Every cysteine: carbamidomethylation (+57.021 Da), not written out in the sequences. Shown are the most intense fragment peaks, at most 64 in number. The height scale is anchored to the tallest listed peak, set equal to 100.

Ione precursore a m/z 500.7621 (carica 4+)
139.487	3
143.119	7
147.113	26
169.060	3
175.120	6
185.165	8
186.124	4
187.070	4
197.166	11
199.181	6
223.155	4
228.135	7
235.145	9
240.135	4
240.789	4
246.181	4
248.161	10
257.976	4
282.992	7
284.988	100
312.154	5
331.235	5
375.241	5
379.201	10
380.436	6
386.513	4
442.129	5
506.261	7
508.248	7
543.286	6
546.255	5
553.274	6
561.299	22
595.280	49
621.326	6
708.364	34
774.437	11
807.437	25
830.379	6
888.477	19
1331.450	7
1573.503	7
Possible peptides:
- KIVAYHESGHAVISEMTK (probable, 90%)
Modifications: none | Theoretical neutral mass: 1999.0197 Da | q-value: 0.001 | Protein match: ATP-dependent zinc metalloprotease FtsH (ftsH, P71408) | Order not shown by the fragments: K1-V3, A4-A11
Peak labels: 147.113 -> y1 | 248.161 -> y2 | 379.201 -> y3 | 508.248 -> y4 | 595.280 -> y5 | 708.364 -> y6 | 807.437 -> y7 | 830.379 -> y15++ | 553.274 -> b10-NH3++

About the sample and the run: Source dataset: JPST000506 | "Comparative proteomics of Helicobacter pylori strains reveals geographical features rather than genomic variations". Conditions of this sample: organism: Helicobacter pylori. The proteins had been digested by trypsin.